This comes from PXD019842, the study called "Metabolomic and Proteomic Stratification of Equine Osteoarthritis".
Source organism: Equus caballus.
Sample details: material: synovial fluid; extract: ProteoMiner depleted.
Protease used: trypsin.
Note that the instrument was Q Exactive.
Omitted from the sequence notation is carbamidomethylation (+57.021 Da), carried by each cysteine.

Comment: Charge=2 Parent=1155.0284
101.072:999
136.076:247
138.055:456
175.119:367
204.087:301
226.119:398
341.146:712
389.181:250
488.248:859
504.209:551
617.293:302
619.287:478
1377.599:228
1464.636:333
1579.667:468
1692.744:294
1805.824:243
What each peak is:
m/z 175.119: y1 +R
m/z 488.248: y4 +PSE
m/z 619.287: y5 +M
m/z 1377.599: y11
m/z 1464.636: y12 +S
m/z 1579.667: y13 +D
m/z 1692.744: y14 +L
m/z 1805.824: y15 +L
m/z 341.146: b3 +DPQ
m/z 504.209: b4 +Y
m/z 617.293: b5 +L
m/z 226.119: int(PQ)
m/z 389.181: int(PQY)
m/z 101.072: immonium Q
m/z 136.076: immonium Y
Leading candidate: DPQYLLDSNSWIEEMPSER
Confidence: very high
Modified residues: none | Monoisotopic mass: 2308.0318 Da | Precursor error: +4.5 ppm | Share of listed intensity explained: 90% | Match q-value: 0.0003 | From protein: C4a anaphylatoxin (LOC100059239, A0A9L0R7H5) | Species: Equus caballus | Measured neutral mass: 2308.042 Da | Order taken from the database: D1-Q3, N9-E14, P16-E18